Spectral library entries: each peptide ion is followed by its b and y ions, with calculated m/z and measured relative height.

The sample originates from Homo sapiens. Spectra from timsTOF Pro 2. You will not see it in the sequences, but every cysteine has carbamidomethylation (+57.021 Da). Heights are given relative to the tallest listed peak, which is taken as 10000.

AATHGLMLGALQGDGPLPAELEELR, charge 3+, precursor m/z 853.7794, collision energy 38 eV
#1 288.203 = 3787 (y2)
#2 398.213 = 3496 (b8^2)
#3 417.246 = 7769 (y3)
#4 462.242 = 6992 (b10^2)
#5 478.756 = 10000 (y8^2)
#6 518.784 = 6602 (b11^2)
#7 546.288 = 3203 (y4)
#8 551.294 = 4758 (b6)
#9 582.813 = 6118 (b12^2)
#10 583.824 = 7671 (y10^2)
#11 611.324 = 6216 (b13^2)
#12 612.335 = 9805 (y11^2)
#13 659.372 = 7085 (y5)
#14 668.838 = 9707 (b14^2)
#15 682.334 = 8350 (b7)
#16 697.348 = 7866 (b15^2)
#17 698.359 = 8643 (y13^2)
#18 762.389 = 6895 (y14^2)
#19 788.415 = 5728 (y6)
#20 795.418 = 4370 (b8)
#21 802.417 = 8833 (b17^2)
#22 852.440 = 5146 (b9)
#23 854.449 = 5532 (y16^2)
#24 859.452 = 8252 (y7)
#25 923.477 = 6021 (b10)
#26 956.505 = 5825 (y8)
#27 1036.561 = 4077 (b11)
#28 1061.564 = 4951 (y20^2)
#29 1069.589 = 2427 (y9)
#30 1164.619 = 4854 (b12)
#31 1166.642 = 6406 (y10)
#32 1221.641 = 4370 (b13)
#33 1223.663 = 2427 (y11)
#34 1336.668 = 5342 (b14)
#35 1393.689 = 1068 (b15)
#36 1395.711 = 4661 (y13)
#37 1523.770 = 2524 (y14)
#38 1603.826 = 5049 (b17)

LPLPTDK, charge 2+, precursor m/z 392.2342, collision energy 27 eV
#1 262.140 = 4692 (y2)
#2 363.187 = 3687 (y3)
#3 460.240 = 10000 (y4)
#4 573.324 = 5083 (y5)
#5 670.377 = 6147 (y6)

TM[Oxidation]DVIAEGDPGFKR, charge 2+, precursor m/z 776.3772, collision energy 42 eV
#1 249.090 = 7046 (b2)
#2 364.117 = 5303 (b3)
#3 463.186 = 10000 (b4)
#4 576.270 = 5835 (b5)
#5 604.357 = 8789 (y5)
#6 647.307 = 6514 (b6)
#7 719.383 = 5229 (y6)
#8 776.349 = 4773 (b7)
#9 776.405 = 4622 (y7)
#10 833.371 = 682 (b8)
#11 905.448 = 4016 (y8)
#12 948.398 = 3408 (b9)
#13 976.485 = 6289 (y9)
#14 1089.569 = 3408 (y10)
#15 1188.637 = 6816 (y11)
#16 1249.541 = 2727 (b12)
#17 1303.664 = 6138 (y12)